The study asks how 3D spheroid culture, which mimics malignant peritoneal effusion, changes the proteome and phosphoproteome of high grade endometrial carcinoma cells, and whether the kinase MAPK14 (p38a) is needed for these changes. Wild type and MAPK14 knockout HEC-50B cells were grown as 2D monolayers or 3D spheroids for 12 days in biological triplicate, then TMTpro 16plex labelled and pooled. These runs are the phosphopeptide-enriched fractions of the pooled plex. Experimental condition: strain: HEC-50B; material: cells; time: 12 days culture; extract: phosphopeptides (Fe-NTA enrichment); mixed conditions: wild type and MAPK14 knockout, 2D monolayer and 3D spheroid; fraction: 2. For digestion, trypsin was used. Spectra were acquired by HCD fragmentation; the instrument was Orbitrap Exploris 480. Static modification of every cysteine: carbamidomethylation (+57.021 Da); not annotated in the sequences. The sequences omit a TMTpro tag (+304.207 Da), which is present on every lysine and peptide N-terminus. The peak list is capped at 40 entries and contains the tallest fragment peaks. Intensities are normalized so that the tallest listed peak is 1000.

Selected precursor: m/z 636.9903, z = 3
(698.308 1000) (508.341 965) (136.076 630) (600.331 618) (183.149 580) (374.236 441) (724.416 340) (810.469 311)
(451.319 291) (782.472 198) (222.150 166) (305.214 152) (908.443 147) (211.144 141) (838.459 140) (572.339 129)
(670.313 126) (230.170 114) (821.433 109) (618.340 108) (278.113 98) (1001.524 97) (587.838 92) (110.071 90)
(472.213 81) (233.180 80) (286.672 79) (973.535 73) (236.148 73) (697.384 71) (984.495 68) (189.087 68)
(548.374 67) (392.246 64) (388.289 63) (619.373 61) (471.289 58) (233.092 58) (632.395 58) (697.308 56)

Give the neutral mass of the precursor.
The calculation (m/z − 1.00728) × 3 returns 1907.949 Da.

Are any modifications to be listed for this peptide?
Yes - phosphorylation on S1.

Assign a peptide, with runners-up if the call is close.
S[+79.9663]PEPIYNSEGK (prob. 99%)

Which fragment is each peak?
- b3, 698.308
- y2, 508.341
- immonium Y, 136.076
- b3-H3PO4, 600.331
- int(PI-CO), 183.149
- y4, 724.416
- b5-H3PO4, 810.469
- y1, 451.319
- cleaved tag, 305.214
- b5, 908.443
- int(PI), 211.144
- y5, 838.459
- a3, 670.313
- y5-NH3, 821.433
- int(YN), 278.113
- y6, 1001.524
- b1, 472.213
- b6-H3PO4, 973.535
- b4-H3PO4, 697.384
- y6-NH3, 984.495
- y3-H2O, 619.373
- b2-H3PO4, 471.289

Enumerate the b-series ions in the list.
b1, b3 and b5.